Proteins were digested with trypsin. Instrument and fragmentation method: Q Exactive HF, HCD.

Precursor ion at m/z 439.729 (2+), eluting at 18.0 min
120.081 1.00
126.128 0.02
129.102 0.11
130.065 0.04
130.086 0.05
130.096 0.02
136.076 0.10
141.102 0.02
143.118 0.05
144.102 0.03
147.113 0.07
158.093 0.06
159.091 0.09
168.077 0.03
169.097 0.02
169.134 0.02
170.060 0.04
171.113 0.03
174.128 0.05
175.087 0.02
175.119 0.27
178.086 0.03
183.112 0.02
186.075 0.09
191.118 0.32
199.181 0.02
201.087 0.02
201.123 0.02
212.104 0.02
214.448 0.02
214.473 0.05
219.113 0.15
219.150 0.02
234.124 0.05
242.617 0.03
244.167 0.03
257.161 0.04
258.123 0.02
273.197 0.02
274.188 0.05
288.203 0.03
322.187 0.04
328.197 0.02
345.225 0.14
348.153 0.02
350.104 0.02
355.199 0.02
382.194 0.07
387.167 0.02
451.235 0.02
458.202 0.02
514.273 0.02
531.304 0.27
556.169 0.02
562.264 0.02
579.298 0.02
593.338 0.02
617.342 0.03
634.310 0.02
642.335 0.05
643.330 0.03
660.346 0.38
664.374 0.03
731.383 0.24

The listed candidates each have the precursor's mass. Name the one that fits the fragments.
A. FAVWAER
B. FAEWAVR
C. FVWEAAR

The answer is B.

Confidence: 0.99
Fragment matches: 175.12 -> y1+, 274.19 -> y2+, 345.23 -> y3+, 531.30 -> y4+, 660.35 -> y5+, 731.38 -> y6+, 219.11 -> b2+, 348.15 -> b3+, 158.09 -> y1-NH3+, 257.16 -> y2-NH3+, 328.20 -> y3-NH3+, 514.27 -> y4-NH3+, 642.34 -> y5-H2O+, 191.12 -> a2+, 143.12 -> int. AV-CO, 171.11 -> int. AV, 201.09 -> int. AE, 258.12 -> int. WA, 387.17 -> int. AEW, 458.20 -> int. AEWA, 120.08 -> imm(F), 159.09 -> imm(W)